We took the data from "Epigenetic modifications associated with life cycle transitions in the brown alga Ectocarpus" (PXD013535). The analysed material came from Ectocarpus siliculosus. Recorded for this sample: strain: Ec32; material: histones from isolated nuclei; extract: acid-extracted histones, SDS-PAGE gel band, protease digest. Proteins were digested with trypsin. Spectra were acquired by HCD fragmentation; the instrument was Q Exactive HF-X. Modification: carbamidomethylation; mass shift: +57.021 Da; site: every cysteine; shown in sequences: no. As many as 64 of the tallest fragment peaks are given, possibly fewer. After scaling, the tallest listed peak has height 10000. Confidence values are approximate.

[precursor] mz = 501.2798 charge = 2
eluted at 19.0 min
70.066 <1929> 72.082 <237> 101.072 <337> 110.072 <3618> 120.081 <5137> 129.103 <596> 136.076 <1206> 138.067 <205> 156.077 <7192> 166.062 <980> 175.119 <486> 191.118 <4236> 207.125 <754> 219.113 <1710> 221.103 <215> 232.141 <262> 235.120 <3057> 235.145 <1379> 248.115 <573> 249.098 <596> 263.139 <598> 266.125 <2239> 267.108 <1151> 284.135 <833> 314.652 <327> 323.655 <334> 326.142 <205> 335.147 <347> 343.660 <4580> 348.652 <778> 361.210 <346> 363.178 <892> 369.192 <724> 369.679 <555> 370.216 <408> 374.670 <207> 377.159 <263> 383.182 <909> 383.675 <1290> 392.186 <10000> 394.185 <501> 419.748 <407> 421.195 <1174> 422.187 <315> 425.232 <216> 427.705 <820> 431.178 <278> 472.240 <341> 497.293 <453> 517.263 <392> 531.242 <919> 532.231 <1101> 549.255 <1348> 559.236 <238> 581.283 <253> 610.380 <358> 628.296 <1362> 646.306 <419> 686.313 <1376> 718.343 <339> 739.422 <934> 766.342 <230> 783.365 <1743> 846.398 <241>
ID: YVEIKHGR
Match confidence: 0.99
Elemental formula: C45H72N14O12
Calculated mass: 1000.5454 Da
Share of listed intensity explained: 27%
Bond coverage: 6 of 7
Neutral mass: 1000.545 Da
Stretches of unproven order: K5-H6
Peak assignments: 392.186 (b3+), 110.072 (Imm-H), 235.145 (a2+), 136.076 (Imm-Y), 739.422 (y6+), 263.139 (b2+), 175.119 (y1+), 497.293 (y4+), 370.216 (y6++), 419.748 (y7++), 610.380 (y5+), 361.210 (y6-H2O++), 232.141 (y2+), 72.082 (Imm-V)